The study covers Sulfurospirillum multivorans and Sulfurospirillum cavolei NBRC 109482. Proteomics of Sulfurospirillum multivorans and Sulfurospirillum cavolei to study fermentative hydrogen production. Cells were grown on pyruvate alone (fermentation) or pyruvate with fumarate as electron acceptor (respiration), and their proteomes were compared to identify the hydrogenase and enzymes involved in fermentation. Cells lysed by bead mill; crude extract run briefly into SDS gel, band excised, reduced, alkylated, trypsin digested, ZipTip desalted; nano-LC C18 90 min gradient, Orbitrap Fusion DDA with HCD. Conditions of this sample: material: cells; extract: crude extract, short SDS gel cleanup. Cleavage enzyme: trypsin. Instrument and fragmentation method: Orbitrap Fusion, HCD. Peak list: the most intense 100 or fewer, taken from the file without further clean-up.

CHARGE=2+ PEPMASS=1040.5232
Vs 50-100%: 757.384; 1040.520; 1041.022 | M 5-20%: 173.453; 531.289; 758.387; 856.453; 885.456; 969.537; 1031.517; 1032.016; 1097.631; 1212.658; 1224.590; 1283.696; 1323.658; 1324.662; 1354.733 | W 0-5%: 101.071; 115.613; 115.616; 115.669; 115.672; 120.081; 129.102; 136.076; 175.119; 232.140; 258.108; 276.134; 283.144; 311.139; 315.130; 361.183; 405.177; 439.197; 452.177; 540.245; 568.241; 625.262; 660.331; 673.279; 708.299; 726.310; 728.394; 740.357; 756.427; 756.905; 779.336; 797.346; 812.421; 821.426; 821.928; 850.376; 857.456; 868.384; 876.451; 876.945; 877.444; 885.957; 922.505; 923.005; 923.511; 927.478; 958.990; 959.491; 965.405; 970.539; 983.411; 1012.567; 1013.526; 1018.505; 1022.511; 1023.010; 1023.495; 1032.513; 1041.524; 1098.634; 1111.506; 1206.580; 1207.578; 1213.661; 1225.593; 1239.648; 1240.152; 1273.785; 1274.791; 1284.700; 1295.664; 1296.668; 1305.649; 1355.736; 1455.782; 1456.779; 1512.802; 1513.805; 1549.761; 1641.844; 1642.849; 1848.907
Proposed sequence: YFQEGTAADKLVPEGIEGR (prob. 0.99)
Mods: none | Formula: C92H142N24O31 | Theoretical neutral mass: 2079.0273 Da | Mass error: +2.2 ppm | Bonds covered: 17 of 18 | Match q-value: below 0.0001 | Observed mass: 2079.032 Da
Fragment ions: y1+ = 175.119, y2+ = 232.140, y3+ = 361.183, y5+ = 531.289, y6+ = 660.331, y7+ = 757.384, y8+ = 856.453, y9+ = 969.537, y10+ = 1097.631, y11+ = 1212.658, y12+ = 1283.696, y13+ = 1354.733, y14+ = 1455.782, y14++ = 728.394, y15+ = 1512.802, y15++ = 756.905, y16+ = 1641.844, y16++ = 821.426, y17++ = 885.456, y18++ = 958.990, b2+ = 311.139, b3+ = 439.197, b4+ = 568.241, b5+ = 625.262, b6+ = 726.310, b7+ = 797.346, b8+ = 868.384, b9+ = 983.411, b10+ = 1111.506, b11+ = 1224.590, b12+ = 1323.658, b14+ = 1549.761, b17+ = 1848.907, y7-NH3+ = 740.357, y16-H2O++ = 812.421, y17-H2O++ = 876.451, y17-NH3++ = 876.945, b6-H2O+ = 708.299, b7-H2O+ = 779.336, b8-H2O+ = 850.376, b9-H2O+ = 965.405, b11-H2O+ = 1206.580, b12-H2O+ = 1305.649, a2+ = 283.144, a4+ = 540.245, a12+ = 1295.664, precursor-H2O++ = 1031.517, precursor++ = 1040.520, int QE = 258.108, int FQ = 276.134, int QEG = 315.130, int FQE = 405.177, imm Q = 101.071, imm F = 120.081, imm Y = 136.076, y7+ isotope = 758.387, y16++ isotope = 821.928, y8+ isotope = 857.456, y17-NH3++ isotope = 877.444, y17++ isotope = 885.957, y18++ isotope = 959.491, y9+ isotope = 970.539, precursor-H2O++ isotope = 1032.016, precursor-H2O++ 2nd isotope = 1032.513, precursor++ isotope = 1041.022, precursor++ 2nd isotope = 1041.524, y10+ isotope = 1098.634, b11-H2O+ isotope = 1207.578, y11+ isotope = 1213.661, b11+ isotope = 1225.593, y12+ isotope = 1284.700, a12+ isotope = 1296.668, b12+ isotope = 1324.662, y13+ isotope = 1355.736, y14+ isotope = 1456.779, y15+ isotope = 1513.805, y16+ isotope = 1642.849